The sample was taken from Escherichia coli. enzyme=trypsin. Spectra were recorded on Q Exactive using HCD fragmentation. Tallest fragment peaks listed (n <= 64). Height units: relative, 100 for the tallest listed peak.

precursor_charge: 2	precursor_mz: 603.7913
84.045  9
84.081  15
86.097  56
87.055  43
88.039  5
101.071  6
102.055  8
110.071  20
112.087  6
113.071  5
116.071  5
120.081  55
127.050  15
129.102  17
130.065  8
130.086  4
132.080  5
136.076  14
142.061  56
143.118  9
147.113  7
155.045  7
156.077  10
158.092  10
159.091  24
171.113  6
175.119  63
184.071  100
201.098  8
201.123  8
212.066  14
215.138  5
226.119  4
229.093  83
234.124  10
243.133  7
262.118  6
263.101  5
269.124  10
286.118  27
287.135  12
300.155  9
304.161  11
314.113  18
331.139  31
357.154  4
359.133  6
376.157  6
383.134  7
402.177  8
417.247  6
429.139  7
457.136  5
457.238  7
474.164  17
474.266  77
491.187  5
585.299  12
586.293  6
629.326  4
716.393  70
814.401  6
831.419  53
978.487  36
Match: (cam)-GNFDLEGLER
Conf.: 0.60
Close rivals: none found
Annotated peaks: imm(E-H2O) 84.045, imm(L/I) 86.097, a1 87.055, imm(D) 88.039, imm(E) 102.055, imm(R-NH3) 112.087, imm(F) 120.081, internal GL-CO 143.118, y1-NH3 158.092, internal GL 171.113, y1 175.119, a2 201.098, b2-NH3 212.066, internal LE-CO 215.138, b2 229.093, internal NF-CO 234.124, internal LE 243.133, internal NF 262.118, internal FD 263.101, y2-NH3 287.135, internal LEG 300.155, y2 304.161, b3-NH3 359.133, b3 376.157, y3 417.247, y4-NH3 457.238, b4-NH3 474.164, y4 474.266, b4 491.187, y5-H2O 585.299, y6 716.393, y7 831.419, y8 978.487